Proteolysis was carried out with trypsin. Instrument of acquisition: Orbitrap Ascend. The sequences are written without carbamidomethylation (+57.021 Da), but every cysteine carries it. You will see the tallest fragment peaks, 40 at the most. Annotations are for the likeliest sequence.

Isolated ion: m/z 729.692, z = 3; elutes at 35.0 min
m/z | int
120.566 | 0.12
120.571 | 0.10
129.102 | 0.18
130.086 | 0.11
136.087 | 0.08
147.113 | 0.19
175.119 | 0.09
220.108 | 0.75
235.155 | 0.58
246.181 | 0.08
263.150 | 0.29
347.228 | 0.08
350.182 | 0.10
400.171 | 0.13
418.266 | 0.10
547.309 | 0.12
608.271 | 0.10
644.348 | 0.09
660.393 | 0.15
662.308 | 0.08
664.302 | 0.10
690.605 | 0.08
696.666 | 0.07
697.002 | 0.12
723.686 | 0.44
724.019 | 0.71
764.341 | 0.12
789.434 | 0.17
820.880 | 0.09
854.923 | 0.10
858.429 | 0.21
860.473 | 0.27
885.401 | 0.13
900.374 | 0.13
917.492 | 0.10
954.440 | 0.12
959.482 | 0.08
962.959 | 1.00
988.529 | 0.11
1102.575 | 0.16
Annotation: {"724.019": "precursor-NH3(3+)", "723.686": "precursor-H2O(3+)", "147.113": "y1", "129.102": "y1-H2O", "400.171": "b3", "885.401": "b14(2+)", "547.309": "y5", "130.086": "y1-NH3", "418.266": "y4", "820.880": "b13(2+)", "347.228": "y3", "246.181": "y2"}
Call: (+42.01)-DIEM(+15.99)CQWLLKHGAEATVK [less likely, 30%]